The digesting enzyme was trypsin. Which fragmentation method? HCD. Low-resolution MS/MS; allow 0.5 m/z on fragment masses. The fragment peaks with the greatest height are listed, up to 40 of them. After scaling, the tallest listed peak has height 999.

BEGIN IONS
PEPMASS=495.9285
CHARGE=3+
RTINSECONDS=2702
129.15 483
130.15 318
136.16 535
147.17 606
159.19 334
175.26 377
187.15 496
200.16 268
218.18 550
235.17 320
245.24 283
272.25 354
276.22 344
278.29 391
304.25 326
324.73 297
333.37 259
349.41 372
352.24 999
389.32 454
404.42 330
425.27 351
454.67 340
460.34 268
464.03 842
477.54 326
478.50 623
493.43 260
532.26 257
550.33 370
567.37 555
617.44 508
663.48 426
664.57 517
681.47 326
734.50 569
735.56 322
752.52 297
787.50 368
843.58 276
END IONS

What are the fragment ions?
y1-H2O+ at 129.15 | imm(Y) at 136.16 | y1+ at 147.17 | a2+ at 187.15 | y2-H2O+ at 200.16 | y2+ at 218.18 | y3+ at 333.37 | b3+ at 352.24 | y4+ at 404.42 | b5-H2O+ at 532.26 | b5+ at 550.33 | y5+ at 567.37 | b6+ at 663.48 | y6+ at 681.47 | b7+ at 734.50 | b7+ iso1 at 735.56 | y7+ at 752.52

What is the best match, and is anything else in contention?
* TLHPTLAANYADAK (99%)

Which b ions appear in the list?
b3, b5, b6 and b7.

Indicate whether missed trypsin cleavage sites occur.
Missed sites: 0.

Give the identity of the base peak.
m/z 352.24 is b3+: the first 3 residues (TLH), charge 1+.

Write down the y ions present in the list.
y1, y2, y3, y4, y5, y6 and y7.